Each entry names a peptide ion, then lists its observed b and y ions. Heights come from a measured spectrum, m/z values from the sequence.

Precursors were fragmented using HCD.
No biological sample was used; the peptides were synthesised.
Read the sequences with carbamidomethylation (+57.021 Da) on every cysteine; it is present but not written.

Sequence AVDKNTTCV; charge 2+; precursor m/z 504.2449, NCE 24
118.09;0.17[y1] 171.11;0.39[b2] 278.12;0.74[y2]
379.16;0.25[y3] 730.37;0.50[b7] 837.38;1.00[y7]

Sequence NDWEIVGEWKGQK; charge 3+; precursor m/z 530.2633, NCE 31
147.11;0.23[y1] 230.08;0.49[b2] 323.69;0.15[y5^2]
332.19;0.22[y3] 388.21;0.03[y6^2] 416.16;0.21[b3]
416.72;0.42[y7^2] 460.29;0.09[y4] 466.25;0.57[y8^2]
522.80;0.55[y9^2] 545.20;0.08[b4] 587.32;0.64[y10^2]
646.37;0.25[y5] 680.36;0.45[y11^2] 737.87;0.19[y12^2]
775.41;0.13[y6] 832.43;1.00[y7] 931.50;0.68[y8]
1044.58;0.27[y9] 1173.63;0.05[y10]

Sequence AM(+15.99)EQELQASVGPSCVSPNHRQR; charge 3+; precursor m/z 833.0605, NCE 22
219.08;0.19[b2] 348.12;0.19[b3] 605.22;0.34[b5]
669.33;0.29[y11^2] 697.84;0.59[y12^2] 718.31;0.22[b6]
747.37;0.21[y13^2] 790.89;0.47[y14^2] 826.41;1.00[y15^2]
846.37;0.14[b7] 890.44;0.99[y16^2] 917.40;0.15[b8]
946.98;0.96[y17^2] 1011.50;0.65[y18^2] 1075.53;0.39[y19^2]
1103.50;0.15[b10] 1140.05;0.82[y20^2]

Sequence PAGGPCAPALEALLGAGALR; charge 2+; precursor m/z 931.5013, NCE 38
169.10;0.15[b2] 175.12;0.26[y1] 226.12;0.12[b3]
283.14;0.11[b4] 380.19;0.03[b5] 540.22;0.10[b6]
544.32;0.12[y6] 611.26;0.06[b7] 657.40;0.09[y7]
770.49;0.08[y8] 841.53;0.15[y9] 970.57;0.13[y10]
1083.65;0.07[y11] 1154.69;0.08[y12] 1251.74;1.00[y13]
1322.78;0.18[y14] 1482.81;0.04[y15] 1579.86;0.04[y16]

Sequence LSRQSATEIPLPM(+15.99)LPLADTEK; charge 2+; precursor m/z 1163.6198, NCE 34
147.11;0.13[y1] 276.16;0.09[y2] 357.22;0.09[b3]
377.20;0.29[y3] 492.23;0.25[y4] 563.27;0.23[y5]
598.84;0.06[b11^2] 773.40;0.86[y7] 873.44;0.88[b8]
886.49;0.21[y8] 986.53;1.00[b9] 1083.58;0.10[b10]
1130.58;0.35[y10] 1196.66;0.94[b11] 1340.71;0.22[y12]
1553.84;0.19[b14]

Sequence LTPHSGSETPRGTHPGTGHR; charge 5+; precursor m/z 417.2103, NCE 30
175.12;0.14[y1] 208.78;0.06[y6^3] 215.14;0.05[b2]
312.66;1.00[y6^2] 369.20;0.07[y3] 425.22;0.14[y12^3]
468.24;0.24[y13^3] 470.25;0.11[y4] 516.25;0.15[y15^3]
527.27;0.27[y5] 545.26;0.49[y16^3] 590.95;0.21[y17^3]
590.96;0.21[b18^3] 624.32;0.15[y6] 773.88;0.06[y15^2]

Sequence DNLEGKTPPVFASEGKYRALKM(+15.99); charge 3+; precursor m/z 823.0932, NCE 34
166.05;0.20[y1] 230.08;1.00[b2] 294.15;0.09[y2]
343.16;0.27[b3] 428.21;0.07[b8^2] 472.20;0.08[b4]
478.27;0.04[y4] 491.78;0.05[y8^2] 526.27;0.03[b10^2]
599.81;0.08[b11^2] 599.82;0.08[y10^2] 657.32;0.03[b6]
708.87;0.06[y12^2] 758.37;0.22[b7] 797.43;0.08[y6]
806.93;0.11[y14^2] 855.46;0.68[y15^2] 905.98;0.13[y16^2]
925.53;0.04[y7] 982.55;0.13[y8] 998.54;0.09[y18^2]
1051.54;0.11[b10] 1063.06;0.05[y19^2] 1111.59;0.07[y9]
1198.61;0.09[b11] 1198.62;0.09[y10] 1269.65;0.06[b12]
1269.66;0.06[y11]

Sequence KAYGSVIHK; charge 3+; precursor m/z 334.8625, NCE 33
142.59;0.03[y2^2] 147.11;0.73[y1] 199.13;0.04[y3^2]
200.14;0.09[b2] 284.17;1.00[y2] 363.20;0.06[b3]
397.26;0.40[y3] 420.22;0.13[b4] 496.32;0.08[y4]
507.26;0.18[b5] 583.36;0.07[y5] 640.38;0.24[y6]

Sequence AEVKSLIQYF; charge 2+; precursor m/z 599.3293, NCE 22
166.09;0.34[y1] 201.09;0.13[b2] 300.16;0.05[b3]
329.15;0.70[y2] 371.23;0.01[b7^2] 428.25;0.02[b4]
435.26;0.37[b8^2] 457.21;0.13[y3] 499.29;0.02[y8^2]
515.28;0.01[b5] 516.79;0.23[b9^2] 570.29;0.03[y4]
628.37;0.09[b6] 741.45;0.33[b7] 770.41;0.02[y6]
869.51;1.00[b8] 898.50;0.06[y7] 997.57;0.11[y8]
1032.57;0.25[b9]

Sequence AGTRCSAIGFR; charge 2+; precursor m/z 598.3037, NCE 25
175.12;1.00[y1] 379.21;0.34[y3] 386.21;0.24[b4]
492.29;0.19[y4] 563.33;0.16[y5] 650.36;0.21[y6]
704.31;0.27[b7] 810.39;0.67[y7] 817.40;0.69[b8]
874.42;0.39[b9] 1021.49;0.83[b10]

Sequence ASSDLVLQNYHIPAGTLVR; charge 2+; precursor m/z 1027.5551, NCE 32
175.12;0.14[y1] 361.14;0.12[b4] 474.22;0.17[b5]
573.29;0.12[b6] 686.37;0.07[b7] 713.43;1.00[y7]
741.41;0.12[y13^2] 826.51;0.22[y8] 963.57;0.27[y9]
1126.64;0.11[y10] 1228.60;0.14[b11] 1240.68;0.24[y11]
1341.68;0.11[b12] 1368.74;0.24[y12] 1481.82;0.27[y13]
1580.89;0.10[y14]